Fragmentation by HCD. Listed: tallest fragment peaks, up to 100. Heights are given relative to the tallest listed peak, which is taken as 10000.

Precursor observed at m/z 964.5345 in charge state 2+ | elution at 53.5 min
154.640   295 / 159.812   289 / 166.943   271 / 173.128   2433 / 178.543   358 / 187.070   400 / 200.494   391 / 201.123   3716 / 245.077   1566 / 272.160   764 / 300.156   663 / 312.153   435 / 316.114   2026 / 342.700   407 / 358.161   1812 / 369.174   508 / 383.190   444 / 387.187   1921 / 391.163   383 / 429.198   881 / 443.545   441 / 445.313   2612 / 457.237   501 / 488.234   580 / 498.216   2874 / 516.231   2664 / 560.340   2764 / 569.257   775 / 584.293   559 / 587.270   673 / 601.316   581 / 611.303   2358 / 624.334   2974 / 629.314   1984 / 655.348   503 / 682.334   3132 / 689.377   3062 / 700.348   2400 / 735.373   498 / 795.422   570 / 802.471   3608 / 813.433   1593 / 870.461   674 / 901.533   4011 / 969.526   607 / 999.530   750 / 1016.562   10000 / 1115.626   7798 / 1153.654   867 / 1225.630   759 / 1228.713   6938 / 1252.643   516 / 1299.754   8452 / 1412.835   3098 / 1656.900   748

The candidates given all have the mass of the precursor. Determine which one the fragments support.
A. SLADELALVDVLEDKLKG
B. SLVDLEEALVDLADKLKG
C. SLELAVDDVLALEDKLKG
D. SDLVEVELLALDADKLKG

SLADELALVDVLEDKLKG, option A. Matched b and y ions by option: 18 for A, 3 for B, 5 for C and 2 for D.

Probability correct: 0.99
Peaks accounted for: y4 = 445.313 | y5 = 560.340 | y6 = 689.377 | y7 = 802.471 | y8 = 901.533 | y9 = 1016.562 | y10 = 1115.626 | y11 = 1228.713 | y12 = 1299.754 | y13 = 1412.835 | y15 = 1656.900 | b2 = 201.123 | b3 = 272.160 | b4 = 387.187 | b5 = 516.231 | b6 = 629.314 | b7 = 700.348 | b8 = 813.433 | y9-NH3 = 999.530 | b4-H2O = 369.174 | b5-H2O = 498.216 | b6-H2O = 611.303 | b7-H2O = 682.334 | b8-H2O = 795.422 | a2 = 173.128 | a5 = 488.234 | a6 = 601.316 | internal AD = 187.070 | internal DE = 245.077 | internal LAD = 300.156 | internal ADE = 316.114 | internal DEL = 358.161 | internal LADE = 429.198